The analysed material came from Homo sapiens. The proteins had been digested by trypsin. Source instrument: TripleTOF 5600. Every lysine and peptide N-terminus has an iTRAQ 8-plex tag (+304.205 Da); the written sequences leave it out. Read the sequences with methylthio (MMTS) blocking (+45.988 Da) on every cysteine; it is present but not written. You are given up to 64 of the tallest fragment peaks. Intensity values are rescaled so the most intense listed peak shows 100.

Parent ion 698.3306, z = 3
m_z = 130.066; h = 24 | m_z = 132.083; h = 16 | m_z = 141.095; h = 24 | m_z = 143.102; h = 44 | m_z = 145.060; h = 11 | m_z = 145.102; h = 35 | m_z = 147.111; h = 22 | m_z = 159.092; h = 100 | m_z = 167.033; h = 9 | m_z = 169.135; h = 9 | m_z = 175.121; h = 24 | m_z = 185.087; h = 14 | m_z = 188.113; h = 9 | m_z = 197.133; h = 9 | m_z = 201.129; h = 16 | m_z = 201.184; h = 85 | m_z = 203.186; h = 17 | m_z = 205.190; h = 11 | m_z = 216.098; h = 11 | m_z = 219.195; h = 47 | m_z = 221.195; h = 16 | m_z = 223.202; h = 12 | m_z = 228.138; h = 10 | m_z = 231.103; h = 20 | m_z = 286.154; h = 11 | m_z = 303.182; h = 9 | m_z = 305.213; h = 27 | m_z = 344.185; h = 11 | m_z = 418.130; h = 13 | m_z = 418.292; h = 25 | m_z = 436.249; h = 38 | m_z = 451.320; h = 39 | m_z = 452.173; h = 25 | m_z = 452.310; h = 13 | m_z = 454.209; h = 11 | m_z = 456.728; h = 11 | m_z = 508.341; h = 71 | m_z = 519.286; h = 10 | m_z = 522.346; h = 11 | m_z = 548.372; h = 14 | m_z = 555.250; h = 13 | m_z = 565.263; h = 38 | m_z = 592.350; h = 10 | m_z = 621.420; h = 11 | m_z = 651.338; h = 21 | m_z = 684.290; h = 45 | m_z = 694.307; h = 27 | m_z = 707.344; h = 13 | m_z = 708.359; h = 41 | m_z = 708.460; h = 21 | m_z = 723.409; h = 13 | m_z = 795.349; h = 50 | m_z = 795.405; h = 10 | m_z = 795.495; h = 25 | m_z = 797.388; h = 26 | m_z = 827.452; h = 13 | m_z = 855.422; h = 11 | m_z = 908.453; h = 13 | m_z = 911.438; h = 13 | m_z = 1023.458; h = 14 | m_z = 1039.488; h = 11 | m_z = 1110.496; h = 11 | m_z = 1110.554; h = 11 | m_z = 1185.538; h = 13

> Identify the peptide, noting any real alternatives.
MTNGFSGADLTEICQR, high

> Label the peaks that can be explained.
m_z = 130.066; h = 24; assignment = none | m_z = 132.083; h = 16; assignment = none | m_z = 141.095; h = 24; assignment = none | m_z = 143.102; h = 44; assignment = none | m_z = 145.060; h = 11; assignment = none | m_z = 145.102; h = 35; assignment = none | m_z = 147.111; h = 22; assignment = none | m_z = 159.092; h = 100; assignment = none | m_z = 167.033; h = 9; assignment = none | m_z = 169.135; h = 9; assignment = none | m_z = 175.121; h = 24; assignment = y1 | m_z = 185.087; h = 14; assignment = none | m_z = 188.113; h = 9; assignment = none | m_z = 197.133; h = 9; assignment = none | m_z = 201.129; h = 16; assignment = none | m_z = 201.184; h = 85; assignment = none | m_z = 203.186; h = 17; assignment = none | m_z = 205.190; h = 11; assignment = none | m_z = 216.098; h = 11; assignment = int. SGA | m_z = 219.195; h = 47; assignment = none | m_z = 221.195; h = 16; assignment = none | m_z = 223.202; h = 12; assignment = none | m_z = 228.138; h = 10; assignment = none | m_z = 231.103; h = 20; assignment = none | m_z = 286.154; h = 11; assignment = y2-NH3 | m_z = 303.182; h = 9; assignment = y2 | m_z = 305.213; h = 27; assignment = whole tag | m_z = 344.185; h = 11; assignment = none | m_z = 418.130; h = 13; assignment = none | m_z = 418.292; h = 25; assignment = none | m_z = 436.249; h = 38; assignment = b1 | m_z = 451.320; h = 39; assignment = none | m_z = 452.173; h = 25; assignment = y3 | m_z = 452.310; h = 13; assignment = none | m_z = 454.209; h = 11; assignment = none | m_z = 456.728; h = 11; assignment = none | m_z = 508.341; h = 71; assignment = none | m_z = 519.286; h = 10; assignment = b2-H2O | m_z = 522.346; h = 11; assignment = none | m_z = 548.372; h = 14; assignment = none | m_z = 555.250; h = 13; assignment = none | m_z = 565.263; h = 38; assignment = y4 | m_z = 592.350; h = 10; assignment = none | m_z = 621.420; h = 11; assignment = none | m_z = 651.338; h = 21; assignment = b3 | m_z = 684.290; h = 45; assignment = none | m_z = 694.307; h = 27; assignment = y5 | m_z = 707.344; h = 13; assignment = none | m_z = 708.359; h = 41; assignment = b4 | m_z = 708.460; h = 21; assignment = none | m_z = 723.409; h = 13; assignment = none | m_z = 795.349; h = 50; assignment = y6 | m_z = 795.405; h = 10; assignment = none | m_z = 795.495; h = 25; assignment = none | m_z = 797.388; h = 26; assignment = none | m_z = 827.452; h = 13; assignment = none | m_z = 855.422; h = 11; assignment = b5 | m_z = 908.453; h = 13; assignment = none | m_z = 911.438; h = 13; assignment = none | m_z = 1023.458; h = 14; assignment = y8 | m_z = 1039.488; h = 11; assignment = none | m_z = 1110.496; h = 11; assignment = none | m_z = 1110.554; h = 11; assignment = none | m_z = 1185.538; h = 13; assignment = b9